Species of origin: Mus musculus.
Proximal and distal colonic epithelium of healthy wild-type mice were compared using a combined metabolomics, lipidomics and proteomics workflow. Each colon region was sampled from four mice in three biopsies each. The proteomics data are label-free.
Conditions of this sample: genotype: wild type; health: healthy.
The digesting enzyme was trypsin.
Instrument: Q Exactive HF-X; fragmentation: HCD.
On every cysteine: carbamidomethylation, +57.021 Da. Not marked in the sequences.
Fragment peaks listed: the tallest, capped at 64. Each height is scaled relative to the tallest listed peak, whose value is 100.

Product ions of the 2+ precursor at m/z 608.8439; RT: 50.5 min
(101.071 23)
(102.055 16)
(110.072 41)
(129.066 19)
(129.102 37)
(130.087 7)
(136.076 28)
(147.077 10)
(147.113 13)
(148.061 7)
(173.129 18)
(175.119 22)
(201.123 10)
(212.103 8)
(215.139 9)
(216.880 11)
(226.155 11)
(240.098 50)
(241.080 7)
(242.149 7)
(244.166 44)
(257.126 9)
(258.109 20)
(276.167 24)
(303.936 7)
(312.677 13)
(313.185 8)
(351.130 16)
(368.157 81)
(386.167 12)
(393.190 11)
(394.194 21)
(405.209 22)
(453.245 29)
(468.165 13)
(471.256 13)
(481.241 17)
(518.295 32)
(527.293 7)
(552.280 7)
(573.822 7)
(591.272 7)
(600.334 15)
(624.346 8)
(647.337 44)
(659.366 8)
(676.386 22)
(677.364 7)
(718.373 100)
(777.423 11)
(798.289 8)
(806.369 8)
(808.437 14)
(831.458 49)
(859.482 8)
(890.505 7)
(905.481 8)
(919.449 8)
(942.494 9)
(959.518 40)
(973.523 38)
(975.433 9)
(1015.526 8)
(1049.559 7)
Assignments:
147.11,y1
244.17,y2
659.37,b5
859.48,b7
973.52,b8
129.10,y1-H2O
130.09,y1-NH3
226.16,y2-H2O
600.33,precursor-NH3++
101.07,immonium Q
Best match: RFQVQLSNPK (0.90)
Modifications: none
Matched intensity: 17%
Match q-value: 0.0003
Species: Mus musculus
Precursor neutral mass: 1215.673 Da
Order not fixed by the main ion series: R1-Q5, L6-S7
Another precursor seems to contribute: EQQLAEIETR, charge 2, m/z 608.81; its peaks: y1 175.12, b2 258.11, y2 276.17, b3 386.17, y3 405.21, y4 518.30, y5 647.34, y6 718.37, y7 831.46, y8 959.52